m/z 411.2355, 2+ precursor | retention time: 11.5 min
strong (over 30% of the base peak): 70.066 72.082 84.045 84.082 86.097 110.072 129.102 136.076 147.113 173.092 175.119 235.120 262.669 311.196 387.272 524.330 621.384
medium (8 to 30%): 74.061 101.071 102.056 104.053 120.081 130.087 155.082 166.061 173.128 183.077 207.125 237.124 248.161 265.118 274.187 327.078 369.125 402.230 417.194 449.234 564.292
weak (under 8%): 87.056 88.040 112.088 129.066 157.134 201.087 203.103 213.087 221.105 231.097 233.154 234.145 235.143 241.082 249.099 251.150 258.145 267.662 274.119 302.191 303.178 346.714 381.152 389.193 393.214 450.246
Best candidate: EAPHLVR, 99%
PTMs: none; Formula: C36H60N12O10; Monoisotopic mass: 820.4555 Da; Matched intensity: 61%; Backbone bonds with an ion: 6 of 6; Measured neutral mass: 820.456 Da; Residues the ladder does not order: none
Fragment assignments: [(70.066, "imm(P)"), (72.082, "imm(V)"), (84.045, "imm(E-H2O)"), (86.097, "imm(L/I)"), (102.056, "a1"), (110.072, "imm(H)"), (112.088, "imm(R-NH3)"), (173.092, "a2"), (175.119, "y1"), (183.077, "b2-H2O"), (201.087, "b2"), (207.125, "int. PH-CO"), (235.120, "int. PH"), (251.150, "int. HL"), (262.669, "y4^2+"), (274.187, "y2"), (311.196, "y5^2+"), (346.714, "y6^2+"), (387.272, "y3"), (402.230, "p-H2O^2+"), (524.330, "y4"), (621.384, "y5")]

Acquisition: The peptides come from proteins digested with trypsin. Ion dissociation was performed by HCD.